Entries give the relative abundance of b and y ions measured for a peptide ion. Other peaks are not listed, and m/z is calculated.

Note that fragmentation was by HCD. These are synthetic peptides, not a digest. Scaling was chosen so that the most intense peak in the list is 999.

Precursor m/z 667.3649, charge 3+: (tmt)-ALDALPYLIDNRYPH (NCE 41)
156.077: 150 y1 / 253.130: 170 y2 / 301.207: 110 b1 / 343.672: 30 y5^2 / 414.291: 70 b2 / 416.193: 20 y3 / 457.728: 10 y7^2 / 529.318: 959 b3 / 572.294: 10 y4 / 600.355: 999 b4
686.337: 290 y5 / 713.440: 679 b5 / 792.951: 20 b12^2 / 801.364: 140 y6 / 810.492: 30 b6 / 914.448: 140 y7 / 973.556: 50 b7 / 1027.532: 100 y8 / 1190.595: 50 y9 / 1287.648: 50 y10

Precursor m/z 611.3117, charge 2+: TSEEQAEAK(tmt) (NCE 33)
189.087: 120 b2 / 318.130: 130 b3 / 376.276: 480 y1 / 447.172: 110 b4 / 447.313: 799 y2 / 575.231: 40 b5 / 576.355: 769 y3 / 646.268: 40 b6 / 647.393: 999 y4 / 775.451: 400 y5
904.494: 240 y6 / 1033.536: 40 y7

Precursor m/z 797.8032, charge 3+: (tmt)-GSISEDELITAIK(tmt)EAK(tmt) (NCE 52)
287.192: 999 b1 / 374.224: 899 b2 / 376.276: 360 y1 / 447.313: 260 y2 / 467.310: 20 y4^2 / 487.308: 450 b3 / 574.340: 260 b4 / 576.355: 160 y3 / 703.382: 210 b5 / 818.409: 809 b6
933.613: 40 y4 / 947.452: 430 b7 / 1060.536: 120 b8

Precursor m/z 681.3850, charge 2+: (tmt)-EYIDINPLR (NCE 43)
175.119: 759 y1 / 288.203: 30 y2 / 359.213: 539 b1 / 385.256: 280 y3 / 499.299: 90 y4 / 522.276: 420 b2 / 612.383: 769 y5 / 635.360: 170 b3 / 727.410: 70 y6 / 750.387: 999 b4
840.494: 40 y7 / 863.471: 150 b5 / 977.514: 190 b6 / 1003.557: 100 y8

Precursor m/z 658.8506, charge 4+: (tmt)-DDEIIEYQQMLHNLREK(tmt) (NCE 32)
342.540: 20 y6^3 / 345.197: 30 b1 / 376.276: 80 y1 / 380.235: 10 y7^3 / 387.755: 10 y4^2 / 444.777: 70 y5^2 / 460.224: 140 b2 / 505.318: 50 y2 / 513.306: 210 y6^2 / 563.642: 20 y11^3
569.848: 270 y7^2 / 589.267: 699 b3 / 606.656: 10 y12^3 / 635.369: 390 y8^2 / 661.419: 20 y3 / 699.398: 490 y9^2 / 702.351: 999 b4 / 763.427: 310 y10^2 / 774.503: 20 y4 / 815.435: 390 b5
844.959: 300 y11^2 / 888.546: 50 y5 / 909.480: 220 y12^2 / 944.477: 509 b6 / 966.022: 40 y13^2 / 1025.605: 50 y6 / 1107.541: 80 b7 / 1138.689: 20 y7 / 1235.599: 30 b8 / 1269.730: 20 y8

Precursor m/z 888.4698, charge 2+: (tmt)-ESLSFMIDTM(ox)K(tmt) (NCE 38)
359.213: 999 b1 / 376.276: 974 y1 / 446.245: 962 b2 / 523.311: 49 y2 / 559.329: 641 b3 / 624.359: 197 y3 / 646.361: 801 b4 / 739.386: 74 y4 / 793.429: 567 b5 / 852.470: 25 y5
924.470: 542 b6 / 1037.554: 197 b7 / 1130.579: 25 y7 / 1152.581: 407 b8 / 1217.611: 12 y8 / 1253.629: 74 b9

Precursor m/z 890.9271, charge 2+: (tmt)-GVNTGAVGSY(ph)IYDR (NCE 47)
175.119: 999 y1 / 287.192: 689 b1 / 290.146: 140 y2 / 386.260: 270 b2 / 453.209: 120 y3 / 500.303: 270 b3 / 566.293: 60 y4 / 601.351: 120 b4 / 658.372: 330 b5 / 729.409: 390 b6
809.323: 10 y5 / 828.478: 80 b7 / 885.499: 80 b8 / 896.355: 10 y6 / 953.376: 30 y7 / 972.531: 50 b9 / 1052.445: 20 y8

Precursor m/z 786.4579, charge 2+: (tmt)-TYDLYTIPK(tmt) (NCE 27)
331.218: 70 b1 / 376.276: 120 y1 / 473.328: 999 y2 / 494.281: 30 b2 / 586.413: 80 y3 / 609.308: 390 b3 / 687.460: 150 y4 / 722.392: 180 b4 / 850.524: 100 y5 / 885.456: 120 b5
963.608: 260 y6 / 986.503: 160 b6 / 1078.635: 60 y7 / 1099.587: 290 b7 / 1241.698: 40 y8

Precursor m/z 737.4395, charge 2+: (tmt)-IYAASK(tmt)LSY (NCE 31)
343.254: 909 b1 / 506.318: 460 b2 / 546.845: 500 b6^2 / 577.355: 400 b3 / 603.387: 639 b7^2 / 646.903: 619 b8^2 / 648.392: 310 b4 / 735.424: 160 b5 / 739.455: 170 y4 / 826.487: 310 y5
897.524: 410 y6 / 968.561: 470 y7 / 1131.625: 999 y8

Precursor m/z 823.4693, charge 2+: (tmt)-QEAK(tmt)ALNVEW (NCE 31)
205.097: 20 y1 / 334.140: 20 y2 / 358.229: 70 b1 / 487.271: 90 b2 / 493.805: 110 b5^2 / 550.347: 210 b6^2 / 558.308: 30 b3 / 607.369: 749 b7^2 / 656.903: 500 b8^2 / 721.424: 999 b9^2
915.566: 50 b4 / 986.604: 50 b5 / 1088.630: 30 y7 / 1099.688: 50 b6 / 1159.667: 70 y8 / 1213.730: 70 b7 / 1288.710: 80 y9 / 1312.799: 30 b8

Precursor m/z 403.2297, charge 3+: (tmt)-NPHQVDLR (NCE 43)
175.119: 390 y1 / 251.653: 30 y4^2 / 288.203: 819 y2 / 289.666: 40 b3^2 / 344.213: 999 b1 / 353.695: 50 b4^2 / 403.230: 70 y3 / 441.266: 240 b2 / 502.298: 30 y4 / 578.325: 80 b3
630.357: 50 y5 / 767.416: 10 y6

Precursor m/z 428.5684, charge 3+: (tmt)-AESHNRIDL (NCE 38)
132.102: 140 y1 / 247.129: 70 y2 / 301.207: 500 b1 / 327.674: 240 b4^2 / 384.212: 100 y6^2 / 384.696: 100 b5^2 / 427.728: 30 y7^2 / 430.250: 999 b2 / 462.746: 200 b6^2 / 516.314: 150 y4
517.282: 999 b3 / 519.288: 60 b7^2 / 576.802: 130 b8^2 / 630.357: 589 y5 / 654.341: 100 b4 / 767.416: 110 y6 / 768.384: 50 b5 / 854.448: 30 y7 / 983.490: 20 y8

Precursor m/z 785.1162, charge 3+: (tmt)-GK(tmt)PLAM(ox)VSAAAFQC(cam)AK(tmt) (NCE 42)
287.192: 70 b1 / 304.175: 10 y3^2 / 322.728: 150 b2^2 / 371.255: 40 b3^2 / 376.276: 549 y1 / 427.797: 420 b4^2 / 447.313: 470 y2 / 463.315: 999 b5^2 / 536.833: 360 b6^2 / 586.367: 130 b7^2
607.344: 529 y3 / 629.883: 220 b8^2 / 644.450: 220 b2 / 665.402: 100 b9^2 / 700.920: 80 b10^2 / 735.402: 210 y4 / 741.502: 30 b3 / 854.586: 60 b4 / 882.471: 140 y5 / 925.624: 100 b5
953.508: 100 y6 / 1024.545: 60 y7 / 1095.582: 30 y8 / 1182.614: 30 y9 / 1281.682: 10 y10